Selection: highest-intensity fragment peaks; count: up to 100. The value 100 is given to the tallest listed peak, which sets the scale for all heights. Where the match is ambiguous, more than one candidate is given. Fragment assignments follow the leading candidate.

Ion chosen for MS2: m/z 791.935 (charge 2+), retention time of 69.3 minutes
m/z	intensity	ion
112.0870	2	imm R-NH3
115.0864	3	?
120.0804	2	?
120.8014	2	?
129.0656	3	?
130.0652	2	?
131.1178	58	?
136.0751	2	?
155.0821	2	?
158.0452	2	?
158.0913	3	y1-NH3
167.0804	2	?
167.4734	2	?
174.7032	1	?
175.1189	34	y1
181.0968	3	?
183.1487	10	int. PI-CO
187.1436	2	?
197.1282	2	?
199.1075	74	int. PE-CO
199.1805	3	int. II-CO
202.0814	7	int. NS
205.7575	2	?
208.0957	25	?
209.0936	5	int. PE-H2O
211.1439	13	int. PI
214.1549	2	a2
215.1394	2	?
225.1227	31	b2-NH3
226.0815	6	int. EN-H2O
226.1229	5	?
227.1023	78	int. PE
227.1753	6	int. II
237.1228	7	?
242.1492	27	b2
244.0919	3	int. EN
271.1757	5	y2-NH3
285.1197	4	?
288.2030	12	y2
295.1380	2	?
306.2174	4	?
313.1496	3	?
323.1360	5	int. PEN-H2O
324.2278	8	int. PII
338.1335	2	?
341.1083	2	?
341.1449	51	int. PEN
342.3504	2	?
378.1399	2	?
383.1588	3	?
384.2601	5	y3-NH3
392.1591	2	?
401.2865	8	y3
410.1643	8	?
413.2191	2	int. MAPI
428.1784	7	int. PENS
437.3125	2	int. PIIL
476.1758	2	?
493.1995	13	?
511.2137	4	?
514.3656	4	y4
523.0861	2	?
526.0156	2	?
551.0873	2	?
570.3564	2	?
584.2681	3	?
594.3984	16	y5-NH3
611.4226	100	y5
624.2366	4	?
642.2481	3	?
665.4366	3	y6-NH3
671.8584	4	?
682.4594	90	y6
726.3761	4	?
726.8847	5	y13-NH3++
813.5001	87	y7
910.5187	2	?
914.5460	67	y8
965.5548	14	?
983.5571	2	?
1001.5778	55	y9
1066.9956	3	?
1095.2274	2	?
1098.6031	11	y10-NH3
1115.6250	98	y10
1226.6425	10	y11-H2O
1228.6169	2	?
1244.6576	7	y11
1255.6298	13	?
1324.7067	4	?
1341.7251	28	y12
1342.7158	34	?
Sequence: LQPENSTMAPIILR
P(correct): 99%
Alternative assignments: none
Modifications: none
Protein: LexA repressor (lexA, A0A0B6ALX5)
Protein positions: 176-189
Protein's organism: Priestia megaterium
Order not fixed by the main ion series: L1-Q2

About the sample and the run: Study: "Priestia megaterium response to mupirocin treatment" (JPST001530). The specimen is from Priestia megaterium NBRC 15308 = ATCC 14581. Sample conditions: strain: NBRC 15308 (ATCC 14581). Protease used: trypsin. Spectrometer: Q Exactive.